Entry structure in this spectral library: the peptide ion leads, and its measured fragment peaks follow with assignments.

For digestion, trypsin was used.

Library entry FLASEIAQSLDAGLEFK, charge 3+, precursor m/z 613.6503
86.099 384 L/I immonium
120.075 324
133.080 248
199.065 159
201.123 149
217.076 210
233.158 532 a2
244.075 210
252.091 149
261.161 245 b2
269.119 210
285.124 150
294.181 319 y2
353.211 213
355.066 150
357.072 245
357.196 175
371.210 369
372.203 210
377.189 149
381.158 149
398.217 149
419.218 175 b4
454.182 188
460.233 149
473.233 255
484.222 150
511.261 210
527.250 220
532.318 150
554.264 273
572.118 185
587.313 159
593.332 350 y5
594.313 184
600.286 150
618.312 185
632.336 184
634.340 245
636.331 229
640.318 229
643.349 211 b6-H2O
659.284 149
660.349 912
663.369 194
664.356 388 y6
664.383 283
687.346 149
732.378 150 b7
768.421 254
775.358 185
779.389 999 y7
839.423 210
839.455 318
843.431 149 b8-NH3
892.479 245 y8
930.503 175
938.487 280
941.521 263
979.523 432 y9
1040.601 211
1095.540 175
1107.593 263 y10
1679.812 219
Chance of being right: 0.99